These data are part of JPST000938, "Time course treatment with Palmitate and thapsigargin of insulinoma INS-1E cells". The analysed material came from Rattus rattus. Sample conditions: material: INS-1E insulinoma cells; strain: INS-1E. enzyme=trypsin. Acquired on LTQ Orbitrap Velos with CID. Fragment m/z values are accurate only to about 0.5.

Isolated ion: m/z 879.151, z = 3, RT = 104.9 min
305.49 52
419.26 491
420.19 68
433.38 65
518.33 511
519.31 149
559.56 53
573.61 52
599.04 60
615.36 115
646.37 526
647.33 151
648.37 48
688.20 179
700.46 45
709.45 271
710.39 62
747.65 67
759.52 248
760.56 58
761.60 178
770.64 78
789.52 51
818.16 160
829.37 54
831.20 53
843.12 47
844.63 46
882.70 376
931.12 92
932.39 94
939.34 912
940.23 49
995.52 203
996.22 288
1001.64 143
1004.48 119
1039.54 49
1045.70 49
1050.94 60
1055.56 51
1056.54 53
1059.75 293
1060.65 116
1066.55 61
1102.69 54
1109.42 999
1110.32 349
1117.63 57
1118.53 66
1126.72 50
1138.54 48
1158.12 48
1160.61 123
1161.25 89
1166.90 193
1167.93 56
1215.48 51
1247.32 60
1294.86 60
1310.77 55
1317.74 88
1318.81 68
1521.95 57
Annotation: 419.26 (y3), 518.33 (y4), 646.37 (y5), 759.52 (y6), 1001.64 (y8), 433.38 (b1), 709.45 (b3), 1004.48 (b6), 1117.63 (b7), 1317.74 (b9), 688.20 (b10^2+), 1521.95 (b11), 761.60 (b11^2+), 818.16 (b12^2+), 882.70 (b13^2+), 939.34 (b14^2+), 995.52 (b15^2+), 1059.75 (b16^2+), 1109.42 (b17^2+), 789.52 (b4-NH3), 1160.61 (a8), 420.19 (y3 isotope), 519.31 (y4 isotope), 647.33 (y5 isotope), 710.39 (b3 isotope), 760.56 (y6 isotope)
Sequences that fit:
  [+304.2054]-QFEPPTLAEGFLEILQVPFR | 0.99
Modified residues: an iTRAQ 8-plex tag on the N-terminus | Chemical formula: C118[13C]7H191N28[15N]O33 | Theoretical neutral mass: 2634.4364 Da | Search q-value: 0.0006 | Observed mass: 2634.431 Da